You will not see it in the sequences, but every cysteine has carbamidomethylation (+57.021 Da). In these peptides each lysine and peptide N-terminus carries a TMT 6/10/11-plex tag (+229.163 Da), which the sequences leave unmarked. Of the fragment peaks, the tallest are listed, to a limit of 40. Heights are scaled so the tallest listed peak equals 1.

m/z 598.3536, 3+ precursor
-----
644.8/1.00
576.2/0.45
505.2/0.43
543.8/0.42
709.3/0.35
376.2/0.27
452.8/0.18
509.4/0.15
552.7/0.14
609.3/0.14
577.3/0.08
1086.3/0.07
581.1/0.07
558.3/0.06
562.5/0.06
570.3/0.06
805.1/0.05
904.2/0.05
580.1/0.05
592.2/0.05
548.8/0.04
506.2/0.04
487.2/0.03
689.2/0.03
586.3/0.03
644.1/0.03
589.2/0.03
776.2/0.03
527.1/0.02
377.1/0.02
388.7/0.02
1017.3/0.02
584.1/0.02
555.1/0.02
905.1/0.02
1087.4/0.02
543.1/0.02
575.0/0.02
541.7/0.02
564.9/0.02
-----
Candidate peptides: {"DLAEFVISLAEK": "high"}
Chemical formula: C77[13C]8H139N15[15N]2O24
Theoretical neutral mass: 1792.0388 Da
Mass error: +0.1 ppm
Share of listed intensity explained: 86%
Bonds covered: 7 of 11
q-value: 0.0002
Interpreted peaks: {"376.2": "y1", "377.1": "y1 13C", "388.7": "y5 2+", "452.8": "b6 2+", "487.2": "y2-H2O", "505.2": "y2", "506.2": "y2 13C", "509.4": "b7 2+", "543.8": "b8-H2O 2+", "552.7": "b8 2+", "558.3": "y3-H2O", "576.2": "y3", "577.3": "y3 13C", "609.3": "b9 2+", "644.8": "b10 2+", "689.2": "y4", "709.3": "b11 2+", "776.2": "y5", "805.1": "b5", "904.2": "b6", "905.1": "b6 13C", "1017.3": "b7"}

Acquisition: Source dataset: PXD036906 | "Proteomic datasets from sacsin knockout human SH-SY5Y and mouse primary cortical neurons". The sample was sourced from Mus musculus. The protease used was trypsin. Fragmentation = CID. Fragment tolerance: 0.5 m/z.